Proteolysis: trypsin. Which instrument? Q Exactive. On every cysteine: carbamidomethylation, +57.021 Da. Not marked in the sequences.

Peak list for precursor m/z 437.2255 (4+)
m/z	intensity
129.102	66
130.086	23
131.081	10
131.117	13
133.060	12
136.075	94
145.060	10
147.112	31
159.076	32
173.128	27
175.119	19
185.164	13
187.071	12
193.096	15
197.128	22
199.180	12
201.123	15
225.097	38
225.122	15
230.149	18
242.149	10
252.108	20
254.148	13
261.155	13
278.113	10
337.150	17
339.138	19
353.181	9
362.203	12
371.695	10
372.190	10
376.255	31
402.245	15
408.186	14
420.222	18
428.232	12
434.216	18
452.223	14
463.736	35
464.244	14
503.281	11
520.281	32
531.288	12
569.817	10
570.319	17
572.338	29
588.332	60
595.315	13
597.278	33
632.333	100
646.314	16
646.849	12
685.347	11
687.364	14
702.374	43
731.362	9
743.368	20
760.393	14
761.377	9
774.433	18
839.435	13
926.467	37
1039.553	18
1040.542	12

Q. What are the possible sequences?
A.
* ASGGYATVISHNPDTKK | 0.99

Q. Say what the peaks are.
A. {"147.112": "y1", "376.255": "y3", "588.332": "y5", "702.374": "y6", "839.435": "y7", "420.222": "y7²⁺", "926.467": "y8", "463.736": "y8²⁺", "1039.553": "y9", "520.281": "y9²⁺", "569.817": "y10²⁺", "159.076": "b2", "129.102": "y1-H2O", "130.086": "y1-NH3", "570.319": "y5-H2O", "685.347": "y6-NH3", "646.849": "y12-H2O²⁺", "131.081": "a2", "278.113": "int GGY", "339.138": "int SHN", "452.223": "int ISHN", "136.075": "imm Y"}

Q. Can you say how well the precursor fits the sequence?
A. The error is -0.9 ppm relative to the theoretical m/z of 437.2259.

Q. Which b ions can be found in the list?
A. b2.

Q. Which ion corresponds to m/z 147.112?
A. At m/z 147.112: y1, corresponding to the last residue (K), charge 1+.

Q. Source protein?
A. Large ribosomal subunit protein uL2 (MEDL_49467, A0A8S3TTY1), residues 154 to 170.